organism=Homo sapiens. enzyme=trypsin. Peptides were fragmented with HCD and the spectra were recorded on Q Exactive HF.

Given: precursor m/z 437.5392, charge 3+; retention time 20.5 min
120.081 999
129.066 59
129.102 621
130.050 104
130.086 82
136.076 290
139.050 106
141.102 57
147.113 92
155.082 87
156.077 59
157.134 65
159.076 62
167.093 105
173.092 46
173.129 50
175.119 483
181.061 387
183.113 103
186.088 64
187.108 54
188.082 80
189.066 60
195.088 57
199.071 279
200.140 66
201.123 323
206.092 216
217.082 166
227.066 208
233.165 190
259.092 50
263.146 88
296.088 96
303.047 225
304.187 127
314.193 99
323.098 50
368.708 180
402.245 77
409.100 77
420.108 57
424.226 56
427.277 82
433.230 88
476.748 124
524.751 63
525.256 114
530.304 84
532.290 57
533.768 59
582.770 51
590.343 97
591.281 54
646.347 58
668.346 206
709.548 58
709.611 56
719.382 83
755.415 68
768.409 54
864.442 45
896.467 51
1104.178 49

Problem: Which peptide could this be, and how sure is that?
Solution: EDNSEEYIRR
Est. probability: 99%

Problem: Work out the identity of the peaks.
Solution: y1 +R 175.12, y4^2+ +YIR 304.19, y5^2+ +E 368.71, y6^2+ +E 433.23, y7^2+ +S 476.75, y8^2+ +N 533.77, y9^2+ +D 591.28, y2-NH3 314.19, y3-NH3 427.28, y4-NH3 590.34, y5-NH3 719.38, y6-H2O^2+ 424.23, y8-NH3^2+ 525.26, y9-NH3^2+ 582.77, b2-H2O 227.07, a2 217.08, imm(Y) 136.08

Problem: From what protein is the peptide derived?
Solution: Exportin-2 (CSE1L, P55060), residues 363 to 372.

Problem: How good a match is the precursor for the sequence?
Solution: Calc. m/z 437.5372, error +4.5 ppm.

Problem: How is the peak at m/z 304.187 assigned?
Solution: You are looking at y4^2+ at m/z 304.187, which corresponds to the last 4 residues (YIRR), charge 2+.

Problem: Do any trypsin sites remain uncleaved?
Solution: Yes, 1; the enzyme did not cut after R9.